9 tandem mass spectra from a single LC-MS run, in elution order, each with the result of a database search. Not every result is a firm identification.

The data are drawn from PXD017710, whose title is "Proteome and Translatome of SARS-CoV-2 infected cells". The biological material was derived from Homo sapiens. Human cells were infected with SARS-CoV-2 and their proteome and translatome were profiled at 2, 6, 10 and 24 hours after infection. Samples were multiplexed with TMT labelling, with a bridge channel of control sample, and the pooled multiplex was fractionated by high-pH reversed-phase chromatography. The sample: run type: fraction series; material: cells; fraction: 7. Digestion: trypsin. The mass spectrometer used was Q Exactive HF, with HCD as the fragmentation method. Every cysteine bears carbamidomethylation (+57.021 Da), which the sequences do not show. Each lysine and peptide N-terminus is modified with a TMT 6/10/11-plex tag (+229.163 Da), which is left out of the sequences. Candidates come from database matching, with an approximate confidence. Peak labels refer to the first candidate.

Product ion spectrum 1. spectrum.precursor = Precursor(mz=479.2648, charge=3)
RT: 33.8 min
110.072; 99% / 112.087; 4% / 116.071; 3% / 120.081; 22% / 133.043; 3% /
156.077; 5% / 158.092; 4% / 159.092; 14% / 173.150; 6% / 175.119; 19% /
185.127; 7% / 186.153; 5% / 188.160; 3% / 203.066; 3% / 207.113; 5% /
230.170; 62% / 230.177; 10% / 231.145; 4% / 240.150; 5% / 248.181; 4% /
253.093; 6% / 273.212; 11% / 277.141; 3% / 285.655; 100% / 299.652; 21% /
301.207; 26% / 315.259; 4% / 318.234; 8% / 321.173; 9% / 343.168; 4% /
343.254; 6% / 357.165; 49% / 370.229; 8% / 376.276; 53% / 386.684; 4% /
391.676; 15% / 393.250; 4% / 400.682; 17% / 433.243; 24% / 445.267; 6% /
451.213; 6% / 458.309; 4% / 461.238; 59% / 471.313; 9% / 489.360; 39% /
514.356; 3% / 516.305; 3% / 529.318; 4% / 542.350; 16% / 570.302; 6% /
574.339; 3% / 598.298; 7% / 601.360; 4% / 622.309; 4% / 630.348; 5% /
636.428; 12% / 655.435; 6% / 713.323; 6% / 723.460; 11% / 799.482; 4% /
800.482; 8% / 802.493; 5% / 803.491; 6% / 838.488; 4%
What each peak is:
| m/z | ion |
|---|---|
| 376.276 | y1 |
| 489.360 | y2 |
| 636.428 | y3 |
| 723.460 | y4 |
| 838.488 | y5 |
| 301.207 | b1 |
| 461.238 | b2 |
| 598.298 | b3 |
| 299.652 | b3++ |
| 713.323 | b4 |
| 357.165 | b4++ |
| 400.682 | b5++ |
| 391.676 | b5-H2O++ |
| 273.212 | a1 |
| 433.243 | a2 |
| 570.302 | a3 |
| 203.066 | DS internal |
| 253.093 | HD internal |
| 110.072 | Imm-H |
| 120.081 | Imm-F |
| 133.043 | Imm-C(cam) |
| 230.170 | intact tag |
Match: ACHDSFLK
ID confidence: 99%

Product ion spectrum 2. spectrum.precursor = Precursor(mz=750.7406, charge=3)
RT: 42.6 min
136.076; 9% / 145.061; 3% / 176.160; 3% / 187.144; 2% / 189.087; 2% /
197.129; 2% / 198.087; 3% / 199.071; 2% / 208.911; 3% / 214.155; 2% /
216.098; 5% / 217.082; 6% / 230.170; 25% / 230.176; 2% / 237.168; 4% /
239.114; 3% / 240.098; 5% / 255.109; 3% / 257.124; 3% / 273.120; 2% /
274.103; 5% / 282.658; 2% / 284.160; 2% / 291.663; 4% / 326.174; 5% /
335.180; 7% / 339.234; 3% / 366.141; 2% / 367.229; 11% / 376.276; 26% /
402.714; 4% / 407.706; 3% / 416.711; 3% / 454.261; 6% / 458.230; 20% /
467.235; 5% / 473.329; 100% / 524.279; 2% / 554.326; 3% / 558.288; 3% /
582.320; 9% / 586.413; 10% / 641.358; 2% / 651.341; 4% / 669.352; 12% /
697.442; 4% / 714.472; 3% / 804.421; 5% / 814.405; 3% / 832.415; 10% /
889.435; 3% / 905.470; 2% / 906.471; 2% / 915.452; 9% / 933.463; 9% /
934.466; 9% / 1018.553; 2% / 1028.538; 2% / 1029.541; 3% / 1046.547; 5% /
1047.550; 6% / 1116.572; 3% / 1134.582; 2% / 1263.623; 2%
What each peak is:
| m/z | ion |
|---|---|
| 376.276 | y1 |
| 473.329 | y2 |
| 237.168 | y2++ |
| 586.413 | y3 |
| 714.472 | y4 |
| 367.229 | b1 |
| 454.261 | b2 |
| 582.320 | b3 |
| 291.663 | b3++ |
| 669.352 | b4 |
| 335.180 | b4++ |
| 832.415 | b5 |
| 416.711 | b5++ |
| 933.463 | b6 |
| 467.235 | b6++ |
| 1046.547 | b7 |
| 697.442 | y4-NH3 |
| 282.658 | b3-H2O++ |
| 651.341 | b4-H2O |
| 326.174 | b4-H2O++ |
| 814.405 | b5-H2O |
| 407.706 | b5-H2O++ |
| 915.452 | b6-H2O |
| 458.230 | b6-H2O++ |
| 1028.538 | b7-H2O |
| 558.288 | b8-H2O++ |
| 339.234 | a1 |
| 554.326 | a3 |
| 641.358 | a4 |
| 804.421 | a5 |
| 905.470 | a6 |
| 1018.553 | a7 |
| 145.061 | GS internal |
| 189.087 | SE-CO internal |
| 198.087 | SQ-H2O internal |
| 199.071 | SE-H2O internal |
| 216.098 | SQ internal |
| 217.082 | SE internal |
| 255.109 | GSQ-H2O internal |
| 257.124 | QQ internal |
| 273.120 | GSQ internal |
| 274.103 | SEG internal |
| 136.076 | Imm-Y |
| 230.170 | intact tag |
| 906.471 | a6 isotope |
| 934.466 | b6 isotope |
| 1029.541 | b7-H2O isotope |
| 1047.550 | b7 isotope |
Match: HSQSYTLSEGSQQLPK as its M+2 isotope
ID confidence: 99%

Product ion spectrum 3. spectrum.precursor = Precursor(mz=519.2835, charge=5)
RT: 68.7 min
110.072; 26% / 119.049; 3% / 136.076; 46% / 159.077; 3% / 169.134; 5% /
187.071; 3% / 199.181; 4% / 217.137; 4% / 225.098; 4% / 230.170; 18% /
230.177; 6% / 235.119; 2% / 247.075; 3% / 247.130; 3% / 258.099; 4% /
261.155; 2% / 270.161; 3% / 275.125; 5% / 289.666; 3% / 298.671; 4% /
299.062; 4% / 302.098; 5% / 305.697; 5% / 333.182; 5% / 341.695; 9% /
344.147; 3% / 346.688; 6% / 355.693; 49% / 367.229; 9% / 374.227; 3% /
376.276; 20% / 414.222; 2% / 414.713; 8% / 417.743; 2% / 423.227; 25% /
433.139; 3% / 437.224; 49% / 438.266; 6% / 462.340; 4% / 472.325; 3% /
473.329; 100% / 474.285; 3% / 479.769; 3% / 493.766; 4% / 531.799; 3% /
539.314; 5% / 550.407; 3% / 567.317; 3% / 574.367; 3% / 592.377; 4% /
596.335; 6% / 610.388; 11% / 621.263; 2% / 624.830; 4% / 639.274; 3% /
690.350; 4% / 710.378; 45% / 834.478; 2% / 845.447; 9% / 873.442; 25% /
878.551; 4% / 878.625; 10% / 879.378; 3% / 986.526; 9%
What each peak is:
| m/z | ion |
|---|---|
| 376.276 | y1 |
| 473.329 | y2 |
| 610.388 | y3 |
| 305.697 | y3++ |
| 374.227 | y4++ |
| 834.478 | y5 |
| 417.743 | y5++ |
| 474.285 | y6++ |
| 531.799 | y7++ |
| 567.317 | y8++ |
| 624.830 | y9++ |
| 690.350 | y10++ |
| 367.229 | b1 |
| 438.266 | b2 |
| 539.314 | b3 |
| 270.161 | b3++ |
| 596.335 | b4 |
| 298.671 | b4++ |
| 710.378 | b5 |
| 355.693 | b5++ |
| 873.442 | b6 |
| 437.224 | b6++ |
| 986.526 | b7 |
| 493.766 | b7++ |
| 592.377 | y3-H2O |
| 261.155 | b3-H2O++ |
| 289.666 | b4-H2O++ |
| 346.688 | b5-H2O++ |
| 845.447 | a6 |
| 159.077 | TG internal |
| 187.071 | DA internal |
| 225.098 | SH internal |
| 235.119 | HP internal |
| 247.075 | MD internal |
| 247.130 | HH-CO internal |
| 275.125 | HH internal |
| 302.098 | DAD internal |
| 433.139 | MDAD internal |
| 110.072 | Imm-H |
| 136.076 | Imm-Y |
| 230.170 | intact tag |
Match: HATGNYIIIMDADLSHHPK as its M+1 isotope
ID confidence: 99%

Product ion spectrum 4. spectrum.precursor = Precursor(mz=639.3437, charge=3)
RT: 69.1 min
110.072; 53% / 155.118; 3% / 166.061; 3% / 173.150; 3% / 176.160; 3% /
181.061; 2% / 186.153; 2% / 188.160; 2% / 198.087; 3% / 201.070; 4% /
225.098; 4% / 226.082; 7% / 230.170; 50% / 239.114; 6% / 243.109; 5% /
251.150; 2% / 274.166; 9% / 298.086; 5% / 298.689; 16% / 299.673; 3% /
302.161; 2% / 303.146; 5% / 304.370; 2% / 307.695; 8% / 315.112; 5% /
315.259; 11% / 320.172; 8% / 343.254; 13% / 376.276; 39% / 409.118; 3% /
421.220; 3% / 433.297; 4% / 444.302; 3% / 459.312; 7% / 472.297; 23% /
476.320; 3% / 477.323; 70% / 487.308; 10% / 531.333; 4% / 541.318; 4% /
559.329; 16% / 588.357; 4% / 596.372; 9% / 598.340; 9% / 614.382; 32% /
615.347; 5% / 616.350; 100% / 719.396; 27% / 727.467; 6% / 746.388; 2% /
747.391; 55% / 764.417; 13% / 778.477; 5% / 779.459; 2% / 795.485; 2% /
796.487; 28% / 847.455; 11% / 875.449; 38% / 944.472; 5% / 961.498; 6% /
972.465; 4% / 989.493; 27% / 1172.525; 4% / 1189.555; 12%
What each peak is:
| m/z | ion |
|---|---|
| 376.276 | y1 |
| 477.323 | y2 |
| 614.382 | y3 |
| 307.695 | y3++ |
| 727.467 | y4 |
| 796.487 | y5 |
| 343.254 | b1 |
| 472.297 | b2 |
| 559.329 | b3 |
| 616.350 | b4 |
| 747.391 | b5 |
| 875.449 | b6 |
| 989.493 | b7 |
| 1189.555 | b9 |
| 459.312 | y2-H2O |
| 596.372 | y3-H2O |
| 298.689 | y3-H2O++ |
| 778.477 | y5-H2O |
| 779.459 | y5-NH3 |
| 541.318 | b3-H2O |
| 598.340 | b4-H2O |
| 972.465 | b7-NH3 |
| 1172.525 | b9-NH3 |
| 315.259 | a1 |
| 444.302 | a2 |
| 531.333 | a3 |
| 588.357 | a4 |
| 719.396 | a5 |
| 847.455 | a6 |
| 961.498 | a7 |
| 201.070 | MS(-h2o) internal |
| 239.114 | HT internal |
| 243.109 | QN internal |
| 251.150 | IH internal |
| 302.161 | S(-h2o)IH-H2O internal |
| 315.112 | NMS(-h2o) internal |
| 320.172 | S(-h2o)IH internal |
| 421.220 | S(-h2o)IHT internal |
| 110.072 | Imm-H |
| 230.170 | intact tag |
Match: LESGMQNMS(-h2o)IHTK
ID confidence: 90%

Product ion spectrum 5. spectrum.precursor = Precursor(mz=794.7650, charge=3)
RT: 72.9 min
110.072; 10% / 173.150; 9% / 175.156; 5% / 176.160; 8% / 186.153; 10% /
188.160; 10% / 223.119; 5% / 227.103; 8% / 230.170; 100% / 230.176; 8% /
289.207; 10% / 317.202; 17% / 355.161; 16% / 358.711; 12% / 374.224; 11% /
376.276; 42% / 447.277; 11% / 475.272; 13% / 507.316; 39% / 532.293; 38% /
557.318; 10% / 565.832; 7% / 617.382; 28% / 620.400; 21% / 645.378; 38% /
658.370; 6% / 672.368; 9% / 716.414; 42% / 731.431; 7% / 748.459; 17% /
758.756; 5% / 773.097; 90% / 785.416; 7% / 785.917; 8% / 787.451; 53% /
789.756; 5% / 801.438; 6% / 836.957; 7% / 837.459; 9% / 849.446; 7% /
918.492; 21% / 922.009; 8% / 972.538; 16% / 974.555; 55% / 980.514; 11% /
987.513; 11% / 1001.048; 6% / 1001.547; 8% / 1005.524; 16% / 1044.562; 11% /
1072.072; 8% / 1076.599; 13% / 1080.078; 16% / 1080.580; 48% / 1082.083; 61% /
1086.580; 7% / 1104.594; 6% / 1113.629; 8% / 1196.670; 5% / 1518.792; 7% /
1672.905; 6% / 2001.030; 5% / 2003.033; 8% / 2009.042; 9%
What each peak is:
| m/z | ion |
|---|---|
| 376.276 | y1 |
| 507.316 | y2 |
| 620.400 | y3 |
| 748.459 | y4 |
| 974.555 | y6 |
| 565.832 | y7++ |
| 317.202 | b1 |
| 374.224 | b2 |
| 475.272 | b3 |
| 532.293 | b4 |
| 645.378 | b5 |
| 716.414 | b6 |
| 787.451 | b7 |
| 918.492 | b8 |
| 1005.524 | b9 |
| 1104.594 | b10 |
| 731.431 | y4-NH3 |
| 1113.629 | y7-NH3 |
| 557.318 | y7-NH3++ |
| 1672.905 | y13-CH4SO |
| 987.513 | b9-H2O |
| 1086.580 | b10-H2O |
| 289.207 | a1 |
| 447.277 | a3 |
| 617.382 | a5 |
| 1076.599 | a10 |
| 773.097 | parent-CH4SO+++ |
| 227.103 | PE internal |
| 355.161 | PEQ internal |
| 230.170 | intact tag |
Match: SGTGIAAMSVM(ox)RPEQIMK as its M+1 isotope
ID confidence: 99%

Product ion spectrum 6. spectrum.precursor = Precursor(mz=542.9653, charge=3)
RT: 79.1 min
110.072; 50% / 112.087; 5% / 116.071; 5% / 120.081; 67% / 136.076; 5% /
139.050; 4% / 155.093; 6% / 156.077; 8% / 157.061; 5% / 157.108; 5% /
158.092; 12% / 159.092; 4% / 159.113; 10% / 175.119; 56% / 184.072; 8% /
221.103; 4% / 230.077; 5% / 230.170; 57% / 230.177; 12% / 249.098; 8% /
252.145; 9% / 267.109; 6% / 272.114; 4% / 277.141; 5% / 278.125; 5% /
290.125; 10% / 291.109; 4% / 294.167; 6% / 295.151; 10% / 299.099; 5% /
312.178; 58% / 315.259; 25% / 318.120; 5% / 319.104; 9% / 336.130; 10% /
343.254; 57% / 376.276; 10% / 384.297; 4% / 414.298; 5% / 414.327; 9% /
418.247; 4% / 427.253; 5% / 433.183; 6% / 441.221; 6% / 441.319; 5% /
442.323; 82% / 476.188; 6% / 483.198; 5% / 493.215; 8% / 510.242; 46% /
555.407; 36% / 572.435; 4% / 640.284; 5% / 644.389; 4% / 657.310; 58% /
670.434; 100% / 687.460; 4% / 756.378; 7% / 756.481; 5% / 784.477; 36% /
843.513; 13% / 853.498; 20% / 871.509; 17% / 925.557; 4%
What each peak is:
| m/z | ion |
|---|---|
| 175.119 | y1 |
| 312.178 | y2 |
| 441.221 | y3 |
| 510.242 | y4 |
| 657.310 | y5 |
| 756.378 | y6 |
| 343.254 | b1 |
| 442.323 | b2 |
| 555.407 | b3 |
| 670.434 | b4 |
| 784.477 | b5 |
| 871.509 | b6 |
| 157.108 | y1-H2O |
| 158.092 | y1-NH3 |
| 294.167 | y2-H2O |
| 295.151 | y2-NH3 |
| 493.215 | y4-NH3 |
| 640.284 | y5-NH3 |
| 853.498 | b6-H2O |
| 315.259 | a1 |
| 414.327 | a2 |
| 756.481 | a5 |
| 843.513 | a6 |
| 230.077 | DN internal |
| 249.098 | EH-H2O internal |
| 267.109 | EH internal |
| 318.120 | S(-h2o)EH-H2O internal |
| 336.130 | S(-h2o)EH internal |
| 483.198 | FS(-h2o)EH internal |
| 110.072 | Imm-H |
| 112.087 | Imm-R-NH3 |
| 120.081 | Imm-F |
| 230.170 | intact tag |
Match: IVLDNSVFS(-h2o)EHR
ID confidence: 90%

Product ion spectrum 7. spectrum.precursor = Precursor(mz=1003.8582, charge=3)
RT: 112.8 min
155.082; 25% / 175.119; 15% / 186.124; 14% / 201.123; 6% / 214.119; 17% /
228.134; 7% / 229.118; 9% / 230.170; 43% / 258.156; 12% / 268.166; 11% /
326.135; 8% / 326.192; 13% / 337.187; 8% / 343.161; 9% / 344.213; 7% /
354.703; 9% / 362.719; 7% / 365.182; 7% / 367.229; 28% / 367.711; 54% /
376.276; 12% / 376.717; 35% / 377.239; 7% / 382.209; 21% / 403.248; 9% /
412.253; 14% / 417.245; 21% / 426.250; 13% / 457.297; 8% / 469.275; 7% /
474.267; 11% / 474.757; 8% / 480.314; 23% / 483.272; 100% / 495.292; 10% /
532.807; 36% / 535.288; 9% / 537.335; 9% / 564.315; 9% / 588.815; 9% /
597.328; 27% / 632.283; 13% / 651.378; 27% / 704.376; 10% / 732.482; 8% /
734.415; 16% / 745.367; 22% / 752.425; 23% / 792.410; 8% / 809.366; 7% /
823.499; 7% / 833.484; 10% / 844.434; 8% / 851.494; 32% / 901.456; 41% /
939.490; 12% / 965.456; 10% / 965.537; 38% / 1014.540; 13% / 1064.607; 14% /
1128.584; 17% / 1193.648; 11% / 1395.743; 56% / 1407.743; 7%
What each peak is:
| m/z | ion |
|---|---|
| 175.119 | y1 |
| 809.366 | y6 |
| 965.456 | y8 |
| 367.229 | b1 |
| 480.314 | b2 |
| 537.335 | b3 |
| 651.378 | b4 |
| 326.192 | b4++ |
| 752.425 | b5 |
| 376.717 | b5++ |
| 851.494 | b6 |
| 426.250 | b6++ |
| 965.537 | b7 |
| 483.272 | b7++ |
| 1064.607 | b8 |
| 532.807 | b8++ |
| 1193.648 | b9 |
| 597.328 | b9++ |
| 1407.743 | b11 |
| 704.376 | b11++ |
| 632.283 | y5-CH4SO |
| 745.367 | y6-CH4SO |
| 844.434 | y7-CH4SO |
| 901.456 | y8-CH4SO |
| 1014.540 | y9-CH4SO |
| 1128.584 | y10-CH4SO |
| 1395.743 | y13-CH4SO |
| 792.410 | y15-H2O++ |
| 734.415 | b5-H2O |
| 367.711 | b5-H2O++ |
| 833.484 | b6-H2O |
| 417.245 | b6-H2O++ |
| 474.267 | b7-H2O++ |
| 474.757 | b7-NH3++ |
| 588.815 | b9-NH3++ |
| 823.499 | a6 |
| 155.082 | PG internal |
| 186.124 | VN-CO internal |
| 201.123 | TV internal |
| 214.119 | VN internal |
| 228.134 | LN internal |
| 229.118 | VE internal |
| 268.166 | PGL internal |
| 343.161 | NVE internal |
| 382.209 | PGLN internal |
| 495.292 | PGLNL internal |
| 230.170 | intact tag |
Match: HLGNTVNVEVDAAPGLNLGVIM(ox)NEMR as its M+1 isotope
ID confidence: 50%
Could also be: HLGNTVNVEVDAAPGLNLGVIMNEM(ox)R as its M+1 isotope - 45%
Positional isomers that this scan does not fully resolve.

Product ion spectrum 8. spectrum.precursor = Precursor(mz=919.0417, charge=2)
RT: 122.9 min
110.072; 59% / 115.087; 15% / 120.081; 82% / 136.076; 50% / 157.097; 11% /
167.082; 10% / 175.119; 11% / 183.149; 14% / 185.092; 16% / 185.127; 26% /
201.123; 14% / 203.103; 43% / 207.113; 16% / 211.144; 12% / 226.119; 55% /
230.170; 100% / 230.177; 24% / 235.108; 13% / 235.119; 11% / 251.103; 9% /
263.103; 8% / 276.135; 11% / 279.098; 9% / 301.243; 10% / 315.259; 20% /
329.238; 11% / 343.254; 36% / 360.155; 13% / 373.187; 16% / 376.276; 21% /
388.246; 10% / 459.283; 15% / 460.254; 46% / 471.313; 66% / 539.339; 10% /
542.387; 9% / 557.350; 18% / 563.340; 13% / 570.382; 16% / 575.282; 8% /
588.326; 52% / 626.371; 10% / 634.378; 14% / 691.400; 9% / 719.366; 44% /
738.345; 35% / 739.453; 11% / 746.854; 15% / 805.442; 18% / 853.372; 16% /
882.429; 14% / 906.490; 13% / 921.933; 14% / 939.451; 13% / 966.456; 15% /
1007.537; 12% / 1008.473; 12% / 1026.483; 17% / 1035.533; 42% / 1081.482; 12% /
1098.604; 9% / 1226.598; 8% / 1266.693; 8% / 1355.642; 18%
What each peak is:
| m/z | ion |
|---|---|
| 376.276 | y1 |
| 539.339 | y2 |
| 626.371 | y3 |
| 739.453 | y4 |
| 1098.604 | y7 |
| 1266.693 | y9 |
| 343.254 | b1 |
| 471.313 | b2 |
| 570.382 | b3 |
| 315.259 | a1 |
| 542.387 | a3 |
| 360.155 | PFD internal |
| 120.081 | Imm-F |
| 136.076 | Imm-Y |
| 230.170 | intact tag |
Match: IQVPAPFDLSYK as its M+1 isotope
ID confidence: 99%

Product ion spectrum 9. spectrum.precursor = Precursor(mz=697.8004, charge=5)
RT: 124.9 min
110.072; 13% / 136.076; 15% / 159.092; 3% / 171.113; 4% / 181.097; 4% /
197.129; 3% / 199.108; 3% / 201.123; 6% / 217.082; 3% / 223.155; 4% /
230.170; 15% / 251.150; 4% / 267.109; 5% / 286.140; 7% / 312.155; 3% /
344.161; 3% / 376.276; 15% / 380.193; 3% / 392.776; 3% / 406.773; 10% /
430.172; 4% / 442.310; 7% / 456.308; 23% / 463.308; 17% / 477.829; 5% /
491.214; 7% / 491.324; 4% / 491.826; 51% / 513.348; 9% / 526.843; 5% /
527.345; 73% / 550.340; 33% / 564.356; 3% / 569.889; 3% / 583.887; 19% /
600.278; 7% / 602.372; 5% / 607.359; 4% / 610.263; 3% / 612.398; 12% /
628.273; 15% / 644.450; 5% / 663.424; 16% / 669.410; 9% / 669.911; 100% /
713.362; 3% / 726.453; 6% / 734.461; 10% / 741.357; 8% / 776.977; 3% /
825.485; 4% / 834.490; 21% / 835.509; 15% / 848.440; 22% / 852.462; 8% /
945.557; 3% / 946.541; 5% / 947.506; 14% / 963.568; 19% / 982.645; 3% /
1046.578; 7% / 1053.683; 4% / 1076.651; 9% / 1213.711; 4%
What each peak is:
| m/z | ion |
|---|---|
| 376.276 | y1 |
| 463.308 | y2 |
| 550.340 | y3 |
| 663.424 | y4 |
| 734.461 | y5 |
| 835.509 | y6 |
| 963.568 | y7 |
| 1076.651 | y8 |
| 1213.711 | y9 |
| 607.359 | y9++ |
| 852.462 | y13++ |
| 947.506 | y25+++ |
| 644.450 | b2 |
| 406.773 | b4++ |
| 456.308 | b5++ |
| 982.645 | b6 |
| 491.826 | b6++ |
| 1053.683 | b7 |
| 527.345 | b7++ |
| 583.887 | b8++ |
| 612.398 | b9++ |
| 669.911 | b10++ |
| 726.453 | b11++ |
| 776.977 | b12++ |
| 834.490 | b13++ |
| 223.155 | y2-H2O++ |
| 945.557 | y7-H2O |
| 946.541 | y7-NH3 |
| 825.485 | b13-H2O++ |
| 171.113 | AV internal |
| 181.097 | PT-H2O internal |
| 199.108 | PT internal |
| 201.123 | LS internal |
| 217.082 | TD internal |
| 251.150 | HI internal |
| 267.109 | EH internal |
| 286.140 | LGD internal |
| 380.193 | EHI internal |
| 430.172 | YEH internal |
| 491.214 | PTYE internal |
| 628.273 | PTYEH internal |
| 741.357 | PTYEHI internal |
| 110.072 | Imm-H |
| 136.076 | Imm-Y |
| 230.170 | intact tag |
Match: GKPAVAALGDLTDLPTYEHIQTALSSK as its M+1 isotope
ID confidence: 99%